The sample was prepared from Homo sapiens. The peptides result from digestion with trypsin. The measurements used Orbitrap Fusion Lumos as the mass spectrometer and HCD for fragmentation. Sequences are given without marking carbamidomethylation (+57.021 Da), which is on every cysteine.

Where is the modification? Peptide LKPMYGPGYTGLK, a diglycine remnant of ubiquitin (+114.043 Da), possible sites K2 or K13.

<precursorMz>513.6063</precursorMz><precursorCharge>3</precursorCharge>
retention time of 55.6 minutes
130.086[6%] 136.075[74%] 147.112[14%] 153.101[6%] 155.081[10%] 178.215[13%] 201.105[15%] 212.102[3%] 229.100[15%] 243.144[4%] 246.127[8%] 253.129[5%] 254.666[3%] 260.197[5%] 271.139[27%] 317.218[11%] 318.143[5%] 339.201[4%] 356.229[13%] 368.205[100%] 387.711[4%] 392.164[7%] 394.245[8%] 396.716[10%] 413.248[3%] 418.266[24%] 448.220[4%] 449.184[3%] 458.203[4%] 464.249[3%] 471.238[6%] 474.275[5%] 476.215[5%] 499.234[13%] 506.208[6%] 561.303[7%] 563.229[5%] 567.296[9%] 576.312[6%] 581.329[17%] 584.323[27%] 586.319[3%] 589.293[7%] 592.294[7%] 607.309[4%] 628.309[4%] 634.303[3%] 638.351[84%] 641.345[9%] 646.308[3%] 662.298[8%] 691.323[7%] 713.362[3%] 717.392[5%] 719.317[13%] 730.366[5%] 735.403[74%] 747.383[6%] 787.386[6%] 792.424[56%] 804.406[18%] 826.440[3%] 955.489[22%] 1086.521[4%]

The modified site is K2, giving LK[+114.0429]PMYGPGYTGLK. The observation of y7^2+ at 368.205, y6 at 638.351 and y7 at 735.403 is consistent with K2 and inconsistent with K13.

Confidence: very high
Fragment annotation: y7^2+ (368.21), y6 (638.35), y7 (735.40), Imm-Y (136.08), y8 (792.42), b4 (584.32), y4 (418.27), y9 (955.49), b6 (804.41), y5 (581.33), internal PM (229.10), internal PM-CO (201.11), y1 (147.11), b2 (356.23), y3 (317.22), internal GP (155.08), y8^2+ (396.72), b4-NH3 (567.30), internal PGYTGL (589.29), internal PMY (392.16), y11^2+ (592.29), internal K[+114.0429]PM (471.24), b6-NH3 (787.39), b5 (747.38), y1-NH3 (130.09), internal PGYTG (476.22), internal YGP (318.14), y2 (260.20), b5-NH3 (730.37), y7-H2O (717.39), b2-NH3 (339.20), y10 (1086.52), y8-H2O^2+ (387.71), internal PMYG (449.18), internal K[+114.0429]PMY (634.30), internal GPG (212.10), y12^2+ (713.36)